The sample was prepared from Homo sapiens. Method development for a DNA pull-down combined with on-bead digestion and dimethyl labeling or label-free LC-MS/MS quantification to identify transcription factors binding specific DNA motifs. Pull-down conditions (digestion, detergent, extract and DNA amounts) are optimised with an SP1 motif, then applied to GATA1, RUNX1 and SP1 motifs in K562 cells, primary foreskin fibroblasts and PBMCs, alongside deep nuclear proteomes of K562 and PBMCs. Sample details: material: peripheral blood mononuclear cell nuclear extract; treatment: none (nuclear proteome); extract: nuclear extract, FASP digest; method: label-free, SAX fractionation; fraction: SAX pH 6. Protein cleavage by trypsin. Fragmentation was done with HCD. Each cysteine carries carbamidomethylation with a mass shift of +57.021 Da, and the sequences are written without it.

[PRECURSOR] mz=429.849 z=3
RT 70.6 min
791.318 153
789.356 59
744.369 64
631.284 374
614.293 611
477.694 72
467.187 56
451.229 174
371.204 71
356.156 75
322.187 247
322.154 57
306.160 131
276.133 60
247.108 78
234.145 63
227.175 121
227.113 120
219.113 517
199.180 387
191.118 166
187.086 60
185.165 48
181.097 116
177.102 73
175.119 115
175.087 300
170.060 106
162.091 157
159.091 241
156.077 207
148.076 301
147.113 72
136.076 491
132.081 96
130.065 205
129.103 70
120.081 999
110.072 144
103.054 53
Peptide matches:
1. FWYCMEHSK, probability 99%
Monoisotopic mass: 1286.5213 Da; Share of listed intensity explained: 39%; Protein match: Nesprin-2 (SYNE2, Q8WXH0); Species: Homo sapiens; Neutral mass: 1286.525 Da
Matched peaks: 110.072 (imm(H)) | 120.081 (imm(F)) | 129.103 (y1-H2O) | 136.076 (imm(Y)) | 147.113 (y1) | 159.091 (imm(W)) | 177.102 (y3-H2O++) | 234.145 (y2) | 306.160 (a2) | 371.204 (y3) | 477.694 (y7++) | 631.284 (y5) | 791.318 (y6)